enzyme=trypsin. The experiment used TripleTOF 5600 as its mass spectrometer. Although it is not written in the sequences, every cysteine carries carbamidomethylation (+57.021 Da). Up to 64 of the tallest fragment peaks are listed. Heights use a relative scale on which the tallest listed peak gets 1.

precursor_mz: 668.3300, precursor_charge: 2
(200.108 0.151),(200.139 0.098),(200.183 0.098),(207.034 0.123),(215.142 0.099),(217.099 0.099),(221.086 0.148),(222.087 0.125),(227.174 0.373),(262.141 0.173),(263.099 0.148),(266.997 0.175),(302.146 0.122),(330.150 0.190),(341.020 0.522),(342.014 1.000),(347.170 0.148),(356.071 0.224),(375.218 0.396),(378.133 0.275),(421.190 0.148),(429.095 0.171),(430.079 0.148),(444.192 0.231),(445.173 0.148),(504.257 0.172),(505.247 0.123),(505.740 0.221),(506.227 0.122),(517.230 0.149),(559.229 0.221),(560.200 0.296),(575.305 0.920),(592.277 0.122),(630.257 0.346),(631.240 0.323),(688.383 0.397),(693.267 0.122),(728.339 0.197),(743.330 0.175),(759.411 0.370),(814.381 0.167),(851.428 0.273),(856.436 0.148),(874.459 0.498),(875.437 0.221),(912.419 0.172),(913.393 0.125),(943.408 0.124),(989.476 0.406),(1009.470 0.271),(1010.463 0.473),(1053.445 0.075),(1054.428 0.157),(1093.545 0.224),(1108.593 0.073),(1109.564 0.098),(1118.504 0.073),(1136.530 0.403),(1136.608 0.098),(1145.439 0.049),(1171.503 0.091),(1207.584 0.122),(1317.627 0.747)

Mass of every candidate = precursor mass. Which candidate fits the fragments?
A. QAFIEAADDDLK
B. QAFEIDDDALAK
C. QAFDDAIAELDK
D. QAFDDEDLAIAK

The peptide is QAFDDAIAELDK (C).

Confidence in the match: strong, 90%
Interpreted peaks: 262.141 y2 | 330.150 b3-NH3 | 347.170 b3 | 375.218 y3 | 444.192 b4-H2O | 445.173 b4-NH3 | 504.257 y4 | 560.200 b5-NH3 | 575.305 y5 | 630.257 b6-H2O | 631.240 b6-NH3 | 688.383 y6 | 743.330 b7-H2O | 759.411 y7 | 814.381 b8-H2O | 856.436 y8-H2O | 874.459 y8 | 943.408 b9-H2O | 989.476 y9 | 1136.530 y10 | 1207.584 y11